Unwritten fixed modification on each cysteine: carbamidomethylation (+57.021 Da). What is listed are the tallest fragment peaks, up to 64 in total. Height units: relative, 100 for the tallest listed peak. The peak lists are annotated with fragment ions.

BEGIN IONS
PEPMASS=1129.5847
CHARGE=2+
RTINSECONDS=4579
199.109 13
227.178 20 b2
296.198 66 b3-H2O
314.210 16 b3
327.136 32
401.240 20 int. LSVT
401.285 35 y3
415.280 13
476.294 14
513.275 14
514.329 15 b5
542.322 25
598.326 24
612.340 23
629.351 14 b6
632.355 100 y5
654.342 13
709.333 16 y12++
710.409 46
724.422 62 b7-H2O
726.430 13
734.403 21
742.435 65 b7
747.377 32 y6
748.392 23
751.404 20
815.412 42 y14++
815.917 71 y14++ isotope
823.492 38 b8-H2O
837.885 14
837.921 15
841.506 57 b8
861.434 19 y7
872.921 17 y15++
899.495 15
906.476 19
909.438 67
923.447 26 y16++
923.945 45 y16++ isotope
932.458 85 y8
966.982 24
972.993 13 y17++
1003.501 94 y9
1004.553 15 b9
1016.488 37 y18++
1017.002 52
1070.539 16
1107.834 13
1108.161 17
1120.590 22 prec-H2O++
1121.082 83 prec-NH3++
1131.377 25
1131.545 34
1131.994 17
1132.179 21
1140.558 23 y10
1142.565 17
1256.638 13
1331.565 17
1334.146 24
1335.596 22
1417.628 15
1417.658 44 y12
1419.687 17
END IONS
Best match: ILSVTDLVYNHAANDCALLR (confidence 99%)
Formula: C98H160N28O31S; Mass error: +1.0 ppm; Cleavages seen: 15 of 19

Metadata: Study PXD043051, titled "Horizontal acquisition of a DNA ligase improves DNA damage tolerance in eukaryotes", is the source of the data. In terms of species, the sample is from Adineta vaga. Recorded for this sample: material: whole animal soluble protein extract. Digestion of the proteins employed trypsin. Note that the instrument was timsTOF Pro.